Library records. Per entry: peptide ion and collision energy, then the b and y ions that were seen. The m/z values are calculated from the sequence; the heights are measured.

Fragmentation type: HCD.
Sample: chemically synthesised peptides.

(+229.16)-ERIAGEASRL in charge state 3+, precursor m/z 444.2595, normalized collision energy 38
132.102,21 = y1
258.161,100 = b2++
288.203,7 = y2
314.703,5 = b3++
350.221,5 = b4++
359.213,32 = b1
375.235,19 = y3
378.732,14 = b5++
443.253,97 = b6++
446.272,73 = y4
478.772,60 = b7++
486.783,14 = y9++
515.314,5 = b2
522.288,73 = b8++
575.315,22 = y5
632.336,97 = y6
703.373,74 = y7
816.457,22 = y8
885.499,5 = b6
956.536,5 = b7

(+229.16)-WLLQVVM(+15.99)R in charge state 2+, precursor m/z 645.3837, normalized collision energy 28
175.119,79 = y1
322.154,8 = y2
416.250,100 = b1
421.223,10 = y3
520.291,9 = y4
529.334,59 = b2
642.418,35 = b3
648.350,26 = y5
761.434,37 = y6
770.476,38 = b4
869.545,62 = b5
874.518,45 = y7
968.613,40 = b6
1115.648,19 = b7

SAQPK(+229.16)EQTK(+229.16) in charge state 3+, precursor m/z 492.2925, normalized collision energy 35
159.076,8 = b2
287.135,4 = b3
376.276,9 = y1
477.323,17 = y2
546.345,5 = y5++
594.871,100 = y6++
605.382,5 = y3
658.901,3 = y7++
734.425,3 = y4

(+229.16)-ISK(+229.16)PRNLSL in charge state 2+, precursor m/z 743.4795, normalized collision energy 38
219.134,7 = y2
343.254,95 = b1
430.286,36 = b2
520.853,55 = b5++
528.840,9 = y7++
572.356,25 = y8++
577.874,49 = b6++
602.362,4 = y5
634.416,44 = b7++
677.932,73 = b8++
699.415,95 = y6
787.544,30 = b3
1056.673,13 = y7
1143.705,100 = y8

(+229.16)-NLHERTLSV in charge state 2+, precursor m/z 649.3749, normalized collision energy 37
118.086,7 = y1
205.118,33 = y2
344.213,100 = b1
362.203,30 = b4++
440.254,97 = b5++
457.297,73 = b2
490.777,37 = b6++
547.319,73 = b7++
575.351,67 = y5
590.835,67 = b8++
594.356,70 = b3
704.394,37 = y6
723.399,50 = b4
841.453,60 = y7
954.537,50 = y8

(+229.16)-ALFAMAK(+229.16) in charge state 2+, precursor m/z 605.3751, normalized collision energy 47
301.207,100 = b1
376.276,27 = y1
414.291,57 = b2
447.313,20 = y2
561.360,38 = b3
578.353,12 = y3
632.397,27 = b4
649.390,9 = y4
763.437,6 = b5
796.459,6 = y5
834.474,1 = b6
909.543,2 = y6

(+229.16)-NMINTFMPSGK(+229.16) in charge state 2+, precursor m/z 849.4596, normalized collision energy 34
344.213,29 = b1
376.276,9 = y1
433.297,13 = y2
448.249,2 = y6++
475.254,42 = b2
520.329,5 = y3
588.338,31 = b3
617.382,100 = y4
702.381,21 = b4
748.422,26 = y5
803.428,21 = b5
895.491,16 = y6
950.497,30 = b6
996.539,13 = y7
1081.537,30 = b7
1110.582,22 = y8
1223.666,9 = y9
1265.622,1 = b9
1354.706,4 = y10

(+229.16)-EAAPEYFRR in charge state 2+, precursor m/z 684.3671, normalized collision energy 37
175.119,100 = y1
331.220,21 = y2
359.213,34 = b1
430.250,39 = b2
434.227,2 = y6++
501.287,56 = b3
505.264,3 = y8++
597.311,16 = b8++
598.340,4 = b4
641.352,8 = y4
727.382,46 = b5
867.447,11 = y6
890.446,27 = b6
938.484,4 = y7
1009.521,17 = y8
1037.514,18 = b7
1193.615,40 = b8

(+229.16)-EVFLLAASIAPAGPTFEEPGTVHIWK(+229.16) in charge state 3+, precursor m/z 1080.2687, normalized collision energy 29
359.213,6 = b1
376.276,21 = y1
406.753,9 = y4++
458.281,12 = b2
562.355,38 = y2
583.848,44 = y8++
605.350,21 = b3
648.369,9 = y9++
675.439,18 = y3
718.434,38 = b4
812.498,35 = y4
831.518,47 = b5
885.475,24 = y13++
902.555,44 = b6
911.566,12 = y5
913.986,24 = y14++
973.592,47 = b7
998.031,100 = y16++
1012.614,6 = y6
1033.549,29 = y17++
1060.624,50 = b8
1069.636,9 = y7
1133.607,3 = y19++
1166.688,88 = y8
1169.126,3 = y20++
1173.708,9 = b9
1244.745,97 = b10
1282.684,3 = b23++
1295.731,18 = y9
1412.835,6 = b12
1424.774,18 = y10
1469.857,6 = b13
1571.842,9 = y11
1769.942,15 = y13
1826.964,9 = y14
1898.001,6 = y15
1995.054,21 = y16

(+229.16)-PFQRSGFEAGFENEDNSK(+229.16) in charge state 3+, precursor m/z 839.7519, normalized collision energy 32
376.276,46 = y1
379.729,12 = b4++
423.245,5 = b5++
463.308,36 = y2
474.291,6 = b2
532.757,3 = y7++
577.351,100 = y3
589.811,65 = b8++
602.350,10 = b3
625.330,16 = b9++
653.841,34 = b10++
692.378,62 = y4
727.375,27 = b11++
791.896,73 = b12++
821.420,33 = y5
848.918,38 = b13++
913.439,32 = b14++
935.463,40 = y6
970.952,68 = b15++
1022.482,5 = y16++
1027.974,12 = b16++
1064.506,14 = y7
1071.490,6 = b17++
1178.616,5 = b8
1249.653,7 = b9
1268.596,6 = y9
1306.674,5 = b10
1339.633,10 = y10

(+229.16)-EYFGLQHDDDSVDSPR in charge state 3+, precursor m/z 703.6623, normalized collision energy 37
175.119,19 = y1
272.172,13 = y2
359.204,85 = y3
474.231,7 = y4
522.276,31 = b2
552.787,3 = b7++
571.739,15 = y10++
573.299,5 = y5
610.301,7 = b8++
660.331,37 = y6
667.814,5 = b9++
669.345,23 = b3
725.328,9 = b10++
726.366,100 = b4
768.844,3 = b11++
775.358,20 = y7
839.450,46 = b5
875.892,4 = b13++
890.385,25 = y8
967.509,30 = b6
1005.412,39 = y9
1142.471,16 = y10
1270.529,2 = y11

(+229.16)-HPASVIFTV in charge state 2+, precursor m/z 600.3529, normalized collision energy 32
110.071,11 = Imm-H
219.134,60 = y2
311.679,39 = b4++
361.213,100 = b5++
366.202,11 = y3
367.229,30 = b1
417.755,79 = b6++
491.290,13 = b7++
541.813,14 = b8++
622.351,16 = b4
721.419,97 = b5
834.503,80 = b6
981.572,21 = b7

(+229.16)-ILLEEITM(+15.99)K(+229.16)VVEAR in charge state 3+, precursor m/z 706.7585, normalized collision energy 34
175.119,20 = y1
246.156,100 = y2
343.254,30 = b1
456.338,20 = b2
569.422,10 = b3
646.384,20 = y9++
698.465,20 = b4
827.508,20 = b5
888.511,20 = y13++
937.060,40 = b12++
940.592,10 = b6

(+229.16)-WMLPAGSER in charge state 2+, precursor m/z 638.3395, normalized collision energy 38
175.119,100 = y1
260.130,2 = y5++
304.162,7 = y2
308.656,1 = y6++
391.194,3 = y3
416.250,73 = b1
448.215,8 = y4
547.290,88 = b2
616.305,62 = y6
660.374,82 = b3
729.389,21 = y7
757.427,3 = b4
828.464,9 = b5
860.429,37 = y8
885.485,8 = b6
972.517,5 = b7
1101.560,9 = b8